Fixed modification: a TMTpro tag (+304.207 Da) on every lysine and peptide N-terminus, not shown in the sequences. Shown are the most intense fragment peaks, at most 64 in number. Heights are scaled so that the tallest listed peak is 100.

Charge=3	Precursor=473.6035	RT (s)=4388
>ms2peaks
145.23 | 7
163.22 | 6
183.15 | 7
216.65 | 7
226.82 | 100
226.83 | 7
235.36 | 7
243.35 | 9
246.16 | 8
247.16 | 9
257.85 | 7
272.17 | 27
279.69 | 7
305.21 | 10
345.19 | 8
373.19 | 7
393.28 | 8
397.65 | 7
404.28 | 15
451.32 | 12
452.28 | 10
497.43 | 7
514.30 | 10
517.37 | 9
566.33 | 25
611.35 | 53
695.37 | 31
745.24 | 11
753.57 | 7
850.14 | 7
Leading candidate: FNELPLEPR
Confidence in the match: confident, 99%
Formula: C59[13C]7H104N14[15N]2O18
From protein: Outer membrane receptor for transport of vitamin B12, E colicins, and bacteriophage BF23 (btuB, Q6MHH3)
Observed mass: 1417.789 Da
Order taken from the database: L6-E7, P8-R9
Fragment annotation: 611.35 = y5; 695.37 = b3; 272.17 = y2; 566.33 = b2; 514.30 = y4; 305.21 = intact tag; 452.28 = b1

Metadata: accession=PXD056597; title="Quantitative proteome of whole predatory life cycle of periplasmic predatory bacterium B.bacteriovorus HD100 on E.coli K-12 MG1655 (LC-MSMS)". Sample: Bdellovibrio bacteriovorus HD100. Conditions of this sample: strain: HD100 and K-12 MG1655; material: cell pellet; genotype: wild type; medium: Ca/HEPES buffer. Proteins were subjected to digestion with trypsin. MS used: Orbitrap Fusion Lumos.